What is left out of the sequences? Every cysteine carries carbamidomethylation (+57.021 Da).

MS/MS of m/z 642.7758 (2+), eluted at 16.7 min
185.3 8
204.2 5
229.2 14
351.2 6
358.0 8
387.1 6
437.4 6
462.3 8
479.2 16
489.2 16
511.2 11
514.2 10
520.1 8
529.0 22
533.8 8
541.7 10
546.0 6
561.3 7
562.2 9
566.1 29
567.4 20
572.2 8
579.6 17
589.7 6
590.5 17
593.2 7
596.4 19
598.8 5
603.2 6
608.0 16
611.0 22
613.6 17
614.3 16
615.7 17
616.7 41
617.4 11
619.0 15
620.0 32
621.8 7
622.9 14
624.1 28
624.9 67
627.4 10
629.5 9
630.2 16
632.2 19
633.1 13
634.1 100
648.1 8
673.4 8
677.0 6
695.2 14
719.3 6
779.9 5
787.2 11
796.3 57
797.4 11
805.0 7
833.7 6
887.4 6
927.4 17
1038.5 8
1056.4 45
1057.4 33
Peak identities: prec-H2O++ = 634.1 | y_7 = 796.3 | y_9 = 1056.4 | y_9 isotope = 1057.4 | y_8 = 927.4 | b_4 = 489.2 | y_4 = 479.2 | b_2 = 229.2 | y_6 = 695.2 | y_7 isotope = 797.4 | y_4-NH3 = 462.3 | y_9-H2O = 1038.5 | b_5-H2O = 572.2 | b_3 = 358.0 | y_10++ = 593.2 | y_3 = 351.2 | b_6 = 719.3 | y_2 = 204.2
Peptide candidates:
* VEEMTESQM[+15.9949]GK - 0.99
Modifications: oxidation on M9
Calculated mass: 1283.5374 Da
Precursor error: -0.2 ppm
Cleavages seen: 9 of 10
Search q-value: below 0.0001
Neutral mass: 1283.537 Da
Order not shown by the fragments: G10-K11

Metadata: organism=Eubacterium limosum. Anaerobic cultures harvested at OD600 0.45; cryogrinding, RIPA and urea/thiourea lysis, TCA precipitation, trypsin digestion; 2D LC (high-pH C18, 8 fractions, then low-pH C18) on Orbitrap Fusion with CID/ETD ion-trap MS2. Sample conditions: strain: ATCC 8486; material: cells; medium: defined medium with 50 mM proline betaine; treatment: growth substrate proline betaine. Digestion was done with trypsin. These spectra were measured on Orbitrap Fusion. Fragment m/z values are accurate only to about 0.5.